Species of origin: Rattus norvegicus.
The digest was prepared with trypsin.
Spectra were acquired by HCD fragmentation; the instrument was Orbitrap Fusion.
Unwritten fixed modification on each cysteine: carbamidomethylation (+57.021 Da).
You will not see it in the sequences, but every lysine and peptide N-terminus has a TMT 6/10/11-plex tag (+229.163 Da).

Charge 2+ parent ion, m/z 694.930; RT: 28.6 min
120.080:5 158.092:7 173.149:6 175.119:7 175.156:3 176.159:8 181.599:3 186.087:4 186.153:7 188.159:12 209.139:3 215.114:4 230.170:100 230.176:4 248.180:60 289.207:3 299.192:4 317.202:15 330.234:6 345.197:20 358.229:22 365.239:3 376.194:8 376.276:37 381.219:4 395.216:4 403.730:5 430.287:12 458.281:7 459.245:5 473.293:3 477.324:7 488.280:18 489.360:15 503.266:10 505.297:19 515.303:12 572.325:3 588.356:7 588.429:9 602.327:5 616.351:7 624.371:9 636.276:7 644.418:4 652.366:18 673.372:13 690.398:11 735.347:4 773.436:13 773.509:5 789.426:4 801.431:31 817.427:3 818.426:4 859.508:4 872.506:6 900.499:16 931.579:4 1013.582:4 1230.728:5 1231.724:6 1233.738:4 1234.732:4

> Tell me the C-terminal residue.
K (lysine).

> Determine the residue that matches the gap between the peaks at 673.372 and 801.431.
Gap of 128.059 observed, consistent with residue mass 128.059 for glutamine (Q).

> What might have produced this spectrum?
EVASGQVLK
Est. probability: 0.99

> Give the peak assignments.
230.170	tag ion
376.276	y1
801.431	b6
900.499	b7
489.360	y2
773.436	a6
673.372	b5
430.287	a2
588.429	y3
588.356	a4
458.281	b2
616.351	b4
872.506	a7
773.509	y5
1013.582	b8
931.579	y7

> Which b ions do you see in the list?
b2, b4, b5, b6, b7 and b8.

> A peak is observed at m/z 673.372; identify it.
The ion observed at m/z 673.372 is b5. It represents the first 5 residues (EVASG), charge 1+.